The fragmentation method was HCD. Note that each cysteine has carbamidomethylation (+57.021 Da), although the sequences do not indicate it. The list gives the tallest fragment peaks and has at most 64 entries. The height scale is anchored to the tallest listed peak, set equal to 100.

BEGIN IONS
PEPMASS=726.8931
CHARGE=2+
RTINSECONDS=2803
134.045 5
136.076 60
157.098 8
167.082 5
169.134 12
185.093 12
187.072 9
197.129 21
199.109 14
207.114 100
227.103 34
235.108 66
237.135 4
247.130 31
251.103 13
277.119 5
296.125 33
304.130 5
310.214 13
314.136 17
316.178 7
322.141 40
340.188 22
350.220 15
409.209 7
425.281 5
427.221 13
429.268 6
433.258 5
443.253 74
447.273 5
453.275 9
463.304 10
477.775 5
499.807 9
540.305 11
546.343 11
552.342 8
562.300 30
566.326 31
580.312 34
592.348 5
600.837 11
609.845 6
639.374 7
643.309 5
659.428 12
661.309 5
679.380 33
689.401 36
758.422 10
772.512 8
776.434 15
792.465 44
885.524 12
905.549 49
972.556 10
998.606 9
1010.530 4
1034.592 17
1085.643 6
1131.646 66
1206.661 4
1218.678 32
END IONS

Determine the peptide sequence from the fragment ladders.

The neutral mass of the precursor (m/z 726.8931, 2+) is 1451.772 Da.

From the C-terminus, the y series, with water plus one proton (19.018) as its origin:
y1 134.045: +115.027 = D
y2 247.130: +113.085 = L/I
y4 443.253: +196.123 = tentatively P + V, order unknown
y5 580.312: +137.059 = H
y6 679.380: +99.068 = V
y7 792.465: +113.085 = L/I
y8 905.549: +113.084 = L/I
y9 1034.592: +129.043 = E
y10 1131.646: +97.054 = P
y11 1218.678: +87.032 = S
Gap from the last y ion to MH+: 234.10 = tentatively A + Y, or F + S, or H + P, order unknown

The b ladder begins at 1.007 (a proton) and is read from the N-terminus:
b2 235.108: +234.101 = tentatively A + Y, or F + S, or H + P, order unknown
b3 322.141: +87.033 = S
b? 1010.530: +688.389 = residues left unassigned
b? 1206.661: +196.131 = tentatively P + V, order unknown
What is left from the last b ion to MH+ less water: 228.11 = tentatively D + L/I, or E + V, or M + P, order unknown

Combined: <234.101>SPELLVH<196.131>LD. These steps give only the mass of each gap. Leu and Ile weigh the same, so both are written L.

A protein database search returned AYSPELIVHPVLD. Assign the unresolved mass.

The gap of 234.101 is AY, calculated 234.100.
The gap of 196.131 is PV, calculated 196.121.
The peptide's calculated mass is 1451.766 Da.

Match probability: 99%
Annotated peaks:
* 134.045 = y1+
* 136.076 = immonium Y
* 157.098 = SP-CO internal
* 167.082 = SP-H2O internal
* 169.134 = PV-CO internal
* 185.093 = SP internal
* 197.129 = PV internal
* 199.109 = PE-CO internal
* 207.114 = a2+
* 227.103 = PE internal
* 235.108 = b2+
* 237.135 = VH internal
* 247.130 = y2+
* 251.103 = YS internal
* 296.125 = SPE-H2O internal
* 304.130 = b3-H2O+
* 310.214 = PVL internal
* 314.136 = SPE internal
* 322.141 = b3+
* 340.188 = PEL internal
* 350.220 = IVH internal
* 427.221 = SPEL internal
* 433.258 = VHPV internal
* 443.253 = y4+
* 447.273 = IVHP internal
* 453.275 = y8++
* 463.304 = LIVH internal
* 552.342 = PELIV internal
* 562.300 = y5-H2O+
* 566.326 = y10++
* 580.312 = y5+
* 600.837 = y11-H2O++
* 609.845 = y11++
* 643.309 = b6-H2O+
* 679.380 = y6+
* 689.401 = PELIVH internal
* 792.465 = y7+
* 905.549 = y8+
* 1010.530 = b9+
* 1034.592 = y9+
* 1131.646 = y10+
* 1206.661 = b11+
* 1218.678 = y11+